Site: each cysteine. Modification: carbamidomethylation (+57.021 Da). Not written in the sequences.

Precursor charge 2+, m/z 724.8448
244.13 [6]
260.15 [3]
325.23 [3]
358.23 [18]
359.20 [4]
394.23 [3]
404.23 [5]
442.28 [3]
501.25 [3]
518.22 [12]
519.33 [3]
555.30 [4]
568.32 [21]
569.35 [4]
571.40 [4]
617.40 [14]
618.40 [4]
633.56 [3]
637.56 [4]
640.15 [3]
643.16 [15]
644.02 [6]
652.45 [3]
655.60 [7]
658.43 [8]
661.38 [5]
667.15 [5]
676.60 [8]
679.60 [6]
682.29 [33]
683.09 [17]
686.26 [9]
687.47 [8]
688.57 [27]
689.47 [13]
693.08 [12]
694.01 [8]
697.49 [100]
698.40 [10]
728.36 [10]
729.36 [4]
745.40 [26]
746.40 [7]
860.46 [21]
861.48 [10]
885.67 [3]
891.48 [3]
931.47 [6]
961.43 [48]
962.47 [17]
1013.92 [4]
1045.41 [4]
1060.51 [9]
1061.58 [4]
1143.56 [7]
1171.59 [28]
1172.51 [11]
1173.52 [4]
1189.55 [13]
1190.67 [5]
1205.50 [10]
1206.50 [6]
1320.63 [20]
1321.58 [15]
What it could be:
1) KMT[Formyl]VTDQVNCPK 0.90
Chemical formula: C59H101N17O21S2 | Calculated monoisotopic mass: 1447.6799 Da | Error: -3.4 ppm | Share of listed intensity explained: 46% | Cleavages seen: 10 of 11 | Source protein: Apolipoprotein D (APOD, P05090) | Taxon: Homo sapiens | Measured neutral mass: 1447.675 Da | Order taken from the database: P11-K12
What each peak is: 244.13: y2; 260.15: b2; 404.23: y3; 501.25: y4-NH3; 518.22: y4; 519.33: y4 isotope; 571.40: b5-H2O; 617.40: y5; 618.40: y5 isotope; 686.26: b6-H2O; 728.36: y6-NH3; 729.36: y6-NH3 isotope; 745.40: y6; 746.40: y6 isotope; 860.46: y7; 861.48: y7 isotope; 931.47: b8; 961.43: y8; 962.47: y8 isotope; 1045.41: b9; 1060.51: y9; 1061.58: y9 isotope; 1171.59: y10-H2O; 1189.55: y10; 1190.67: y10 isotope; 1205.50: b10; 1206.50: b10 isotope; 1320.63: y11; 1321.58: y11 isotope

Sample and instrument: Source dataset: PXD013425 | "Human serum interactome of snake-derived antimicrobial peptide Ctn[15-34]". Species: Homo sapiens. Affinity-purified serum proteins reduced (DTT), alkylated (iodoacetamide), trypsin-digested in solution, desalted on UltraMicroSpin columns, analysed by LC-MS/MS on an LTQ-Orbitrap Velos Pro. Proteolysis: trypsin. MS/MS on LTQ Orbitrap Velos, fragmentation by CID. The fragment scans are low resolution (about ±0.5 m/z).